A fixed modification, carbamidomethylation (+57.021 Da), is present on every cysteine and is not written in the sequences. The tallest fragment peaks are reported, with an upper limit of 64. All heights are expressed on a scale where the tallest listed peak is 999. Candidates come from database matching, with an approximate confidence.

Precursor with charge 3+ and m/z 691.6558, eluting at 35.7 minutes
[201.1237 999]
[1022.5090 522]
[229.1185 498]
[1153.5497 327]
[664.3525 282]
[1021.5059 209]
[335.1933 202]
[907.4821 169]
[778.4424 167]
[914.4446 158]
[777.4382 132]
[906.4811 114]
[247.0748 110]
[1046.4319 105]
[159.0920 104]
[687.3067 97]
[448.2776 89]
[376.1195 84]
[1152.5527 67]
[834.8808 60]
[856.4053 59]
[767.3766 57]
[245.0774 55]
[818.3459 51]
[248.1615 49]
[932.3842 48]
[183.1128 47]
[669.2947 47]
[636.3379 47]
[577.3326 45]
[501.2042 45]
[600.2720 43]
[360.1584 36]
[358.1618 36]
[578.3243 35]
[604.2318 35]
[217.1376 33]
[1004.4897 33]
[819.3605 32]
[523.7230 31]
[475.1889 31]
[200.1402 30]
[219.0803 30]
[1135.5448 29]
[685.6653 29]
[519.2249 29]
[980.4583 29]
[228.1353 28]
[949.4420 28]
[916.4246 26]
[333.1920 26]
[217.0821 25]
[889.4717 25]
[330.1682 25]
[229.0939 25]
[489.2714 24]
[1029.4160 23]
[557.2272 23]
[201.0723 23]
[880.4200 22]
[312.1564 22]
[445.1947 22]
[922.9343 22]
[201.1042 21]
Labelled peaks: y4+ (489.2714) | y5+ +F (636.3379) | y6+ +M (767.3766) | y7+ +F (914.4446) | b4+ (501.2042) | b5+ +V (600.2720) | b6+ +S (687.3067) | b7+ +M (818.3459) | b8+ +N (932.3842) | b9+ +N (1046.4319) | b9++ (523.7230) | b6-H2O+ (669.2947) | b9-NH3+ (1029.4160)
Plausible peptides:
* RNDDVSMNNIFMFNVEK - good
PTMs: none
Molecular formula: C88H137N25O29S2
Monoisotopic mass: 2071.9455 Da
Intensity explained: 13%

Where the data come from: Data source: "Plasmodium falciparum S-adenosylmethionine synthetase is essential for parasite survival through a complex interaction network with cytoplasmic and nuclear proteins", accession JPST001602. Sample conditions: organism: Plasmodium falciparum; strain: NF54; extract: streptavidin pull-down of biotinylated proteins; method: nanoLC-MS/MS Orbitrap Exploris 480 DDA positive mode. Enzyme used for proteolysis: trypsin. Acquired with HCD fragmentation.